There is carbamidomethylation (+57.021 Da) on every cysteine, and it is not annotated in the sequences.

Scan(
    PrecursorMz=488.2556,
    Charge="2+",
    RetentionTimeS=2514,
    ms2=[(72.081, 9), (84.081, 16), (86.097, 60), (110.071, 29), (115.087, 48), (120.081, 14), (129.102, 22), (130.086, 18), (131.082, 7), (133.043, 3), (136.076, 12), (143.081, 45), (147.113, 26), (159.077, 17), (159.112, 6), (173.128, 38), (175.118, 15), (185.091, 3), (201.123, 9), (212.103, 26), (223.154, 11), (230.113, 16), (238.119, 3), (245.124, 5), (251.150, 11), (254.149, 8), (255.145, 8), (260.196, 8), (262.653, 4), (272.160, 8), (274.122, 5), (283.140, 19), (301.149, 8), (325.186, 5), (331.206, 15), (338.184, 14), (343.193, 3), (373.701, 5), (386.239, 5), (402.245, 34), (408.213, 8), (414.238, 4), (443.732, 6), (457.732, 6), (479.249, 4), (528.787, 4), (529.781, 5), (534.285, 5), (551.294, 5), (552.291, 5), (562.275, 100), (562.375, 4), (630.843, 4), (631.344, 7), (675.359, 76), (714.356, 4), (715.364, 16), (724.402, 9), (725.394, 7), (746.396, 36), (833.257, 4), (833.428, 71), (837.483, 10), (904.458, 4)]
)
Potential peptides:
* AASALCAGVR [99%]
Mods: only the fixed ones; Molecular formula: C39H70N14O13S; Calculated mass: 974.4967 Da; Explained intensity: 66%; Cleavages seen: 8 of 9; Order taken from the database: G8-V9
Matched peaks:
| m/z | ion |
|---|---|
| 175.118 | y1 |
| 331.206 | y3 |
| 402.245 | y4 |
| 562.275 | y5 |
| 675.359 | y6 |
| 338.184 | y6++ |
| 746.396 | y7 |
| 373.701 | y7++ |
| 833.428 | y8 |
| 904.458 | y9 |
| 143.081 | b2 |
| 230.113 | b3 |
| 301.149 | b4 |
| 414.238 | b5 |
| 408.213 | y8-H2O++ |
| 443.732 | y9-H2O++ |
| 212.103 | b3-H2O |
| 283.140 | b4-H2O |
| 115.087 | a2 |
| 386.239 | a5 |
| 479.249 | parent-H2O++ |
| 131.082 | int(AS-CO) |
| 159.077 | int(AS) |
| 254.149 | int(SAL-H2O) |
| 272.160 | int(SAL) |
| 274.122 | int(LC) |
| 72.081 | immonium V |
| 86.097 | immonium L/I |
| 133.043 | immonium C(cam) |

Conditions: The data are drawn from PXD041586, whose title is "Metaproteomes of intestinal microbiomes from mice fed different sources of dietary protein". The sample: strain: C57BL/6J; material: feces; treatment: 20% casein protein diet. The digest was prepared with trypsin. MS/MS on Q Exactive HF, fragmentation by HCD.